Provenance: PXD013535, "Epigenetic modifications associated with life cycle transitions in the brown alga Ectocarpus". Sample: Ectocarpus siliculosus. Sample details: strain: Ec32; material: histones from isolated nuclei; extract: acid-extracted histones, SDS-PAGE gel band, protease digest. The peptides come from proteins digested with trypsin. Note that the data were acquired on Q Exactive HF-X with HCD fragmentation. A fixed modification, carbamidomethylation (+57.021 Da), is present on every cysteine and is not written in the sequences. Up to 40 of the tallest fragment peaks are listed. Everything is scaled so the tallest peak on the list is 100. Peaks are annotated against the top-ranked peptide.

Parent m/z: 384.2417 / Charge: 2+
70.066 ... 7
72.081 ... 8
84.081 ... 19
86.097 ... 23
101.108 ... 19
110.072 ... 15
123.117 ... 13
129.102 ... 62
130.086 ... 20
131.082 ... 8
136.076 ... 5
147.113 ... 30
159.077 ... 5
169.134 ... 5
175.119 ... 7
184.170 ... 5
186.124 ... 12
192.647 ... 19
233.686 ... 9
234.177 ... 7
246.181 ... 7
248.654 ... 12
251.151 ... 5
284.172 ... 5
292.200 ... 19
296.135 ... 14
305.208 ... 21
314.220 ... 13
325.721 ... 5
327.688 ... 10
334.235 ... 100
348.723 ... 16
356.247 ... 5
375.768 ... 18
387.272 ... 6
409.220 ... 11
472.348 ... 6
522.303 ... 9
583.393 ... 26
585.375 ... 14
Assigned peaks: 147.113 y1+ +K | 246.181 y2+ +V | 472.348 y4+ +IL | 305.208 y5++ +H | 348.723 y6++ +S | 159.077 b2+ +AS | 296.135 b3+ +H | 409.220 b4+ +I | 522.303 b5+ +L | 129.102 y1-H2O+ | 130.086 y1-NH3+ | 131.082 a2+ | 72.081 V immonium | 84.081 K-NH3 immonium | 86.097 L/I immonium | 101.108 K immonium | 110.072 H immonium
Leading candidate: ASHILVK - confident
Error: -1.7 ppm
Explained intensity: 47%
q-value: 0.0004
Species: Ectocarpus siliculosus
Neutral mass: 766.469 Da